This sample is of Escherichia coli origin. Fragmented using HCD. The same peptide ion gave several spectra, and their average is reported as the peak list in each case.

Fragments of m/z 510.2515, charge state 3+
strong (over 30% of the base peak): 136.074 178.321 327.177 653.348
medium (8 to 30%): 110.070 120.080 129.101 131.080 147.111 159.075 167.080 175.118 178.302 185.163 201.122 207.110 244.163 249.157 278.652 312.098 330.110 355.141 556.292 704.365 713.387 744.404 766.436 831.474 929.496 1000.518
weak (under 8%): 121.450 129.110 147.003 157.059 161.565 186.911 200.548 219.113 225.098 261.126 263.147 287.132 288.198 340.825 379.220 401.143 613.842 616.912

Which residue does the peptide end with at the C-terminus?
R, arginine.

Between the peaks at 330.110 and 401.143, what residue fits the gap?
Taking the difference yields 71.033, in agreement with alanine (A), residue mass 71.037.

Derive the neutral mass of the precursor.
In daltons, 1527.733, from (m/z − 1.00728) × 3.

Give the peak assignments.
175.118,y1
288.198,y2
556.292,y4
278.652,y4^2
653.348,y5
327.177,y5^2
766.436,y6
929.496,y7
1000.518,y8
330.110,b3
401.143,b4
312.098,b3-18
131.080,SA-28 internal
159.075,SA internal
287.132,SAQ internal
110.070,imm H
129.110,imm R
136.074,imm Y

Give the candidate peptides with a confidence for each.
E[Glu->pyro-Glu]MSAQAYLPHMLR, very strong

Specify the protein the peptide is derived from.
3-dehydroquinate synthase (aroB, P07639), residues 309 to 321.

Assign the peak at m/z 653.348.
The peak at m/z 653.348 is the ion y5, which here means the last 5 residues (PHMLR), charge 1+.

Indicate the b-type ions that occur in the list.
b3 and b4.